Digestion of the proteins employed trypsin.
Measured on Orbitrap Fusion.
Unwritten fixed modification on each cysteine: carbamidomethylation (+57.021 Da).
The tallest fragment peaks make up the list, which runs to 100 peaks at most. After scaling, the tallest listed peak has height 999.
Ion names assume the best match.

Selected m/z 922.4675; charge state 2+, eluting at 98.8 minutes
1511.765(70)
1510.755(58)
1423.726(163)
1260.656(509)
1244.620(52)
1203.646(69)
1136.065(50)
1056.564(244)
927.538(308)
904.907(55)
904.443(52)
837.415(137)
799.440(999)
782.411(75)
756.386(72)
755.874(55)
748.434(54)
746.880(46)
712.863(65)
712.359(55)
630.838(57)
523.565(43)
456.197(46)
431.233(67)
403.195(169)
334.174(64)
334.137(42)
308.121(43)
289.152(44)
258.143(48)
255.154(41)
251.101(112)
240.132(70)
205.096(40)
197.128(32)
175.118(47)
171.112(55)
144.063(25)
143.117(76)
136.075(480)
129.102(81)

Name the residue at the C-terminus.
R = arginine.

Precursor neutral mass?
Subtract 1.00728 from the m/z and multiply the result by 2: 1842.920 Da.

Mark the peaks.
136.08: imm Y, 143.12: a2, 171.11: b2, 175.12: y1, 205.10: int GF, 240.13: int EK-H2O, 251.10: int YS, 258.14: int EK, 308.12: int SYG, 334.14: int GFE, 334.17: b3, 403.20: b4-H2O, 431.23: y3, 630.84: y11++, 712.36: y12++, 712.86: y12++ isotope, 746.88: y13-H2O++, 755.87: y13++, 782.41: y7-NH3, 799.44: y7, 837.42: y14++, 927.54: y8, 1056.56: y9, 1203.65: y10, 1260.66: y11, 1423.73: y12, 1510.76: y13, 1511.77: y13 isotope

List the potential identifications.
1) GIYSYGFEKPSAIQQR, 0.99